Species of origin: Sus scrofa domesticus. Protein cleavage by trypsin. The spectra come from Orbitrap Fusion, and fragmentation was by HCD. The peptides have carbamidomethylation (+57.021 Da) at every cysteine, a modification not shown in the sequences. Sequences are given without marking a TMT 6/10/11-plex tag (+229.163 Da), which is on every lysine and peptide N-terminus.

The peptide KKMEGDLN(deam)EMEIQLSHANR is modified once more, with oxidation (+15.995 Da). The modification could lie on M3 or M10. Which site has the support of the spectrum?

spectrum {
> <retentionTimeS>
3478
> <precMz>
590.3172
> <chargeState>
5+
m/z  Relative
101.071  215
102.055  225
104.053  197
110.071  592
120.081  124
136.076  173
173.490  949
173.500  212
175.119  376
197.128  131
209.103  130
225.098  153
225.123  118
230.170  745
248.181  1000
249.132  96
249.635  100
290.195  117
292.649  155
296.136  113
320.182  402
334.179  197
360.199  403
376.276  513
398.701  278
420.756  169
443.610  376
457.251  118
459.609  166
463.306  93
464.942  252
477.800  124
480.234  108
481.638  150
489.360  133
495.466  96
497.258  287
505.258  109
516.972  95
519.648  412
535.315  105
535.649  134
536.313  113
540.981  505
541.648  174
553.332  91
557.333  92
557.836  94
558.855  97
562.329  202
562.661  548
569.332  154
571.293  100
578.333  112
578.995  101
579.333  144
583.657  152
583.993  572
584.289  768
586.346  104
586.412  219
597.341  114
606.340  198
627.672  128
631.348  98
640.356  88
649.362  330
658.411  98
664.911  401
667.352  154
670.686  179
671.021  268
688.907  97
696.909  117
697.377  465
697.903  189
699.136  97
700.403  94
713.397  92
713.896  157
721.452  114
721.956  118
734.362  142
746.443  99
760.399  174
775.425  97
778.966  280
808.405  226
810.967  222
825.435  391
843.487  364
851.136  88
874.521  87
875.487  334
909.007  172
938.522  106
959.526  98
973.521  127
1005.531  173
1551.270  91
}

Supporting ion data: b8^3 at 540.981, b9^3 at 583.993 and b9^2 at 875.487. Fit: M3, not M10. Modification site M3, peptide KKM(ox)EGDLN(deam)EMEIQLSHANR.

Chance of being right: 95%
Interpreted peaks: 175.119 is y1 +R | 360.199 is y3 +AN | 497.258 is y4 +H | 249.132 is y4^2 | 584.289 is y5 +S | 292.649 is y5^2 | 697.377 is y6 +L | 825.435 is y7 +Q | 938.522 is y8 +I | 696.909 is b6^2 | 464.942 is b6^3 | 810.967 is b8^2 +LN(deam) | 540.981 is b8^3 | 875.487 is b9^2 +E | 583.993 is b9^3 | 627.672 is b10^3 +M | 1005.531 is b11^2 +E | 670.686 is b11^3 | 480.234 is y4-NH3 | 808.405 is y7-NH3 | 296.136 is int SHA | 101.071 is immonium Q | 102.055 is immonium E | 104.053 is immonium M | 110.071 is immonium H | 230.170 is cleaved tag | 671.021 is b11^3+i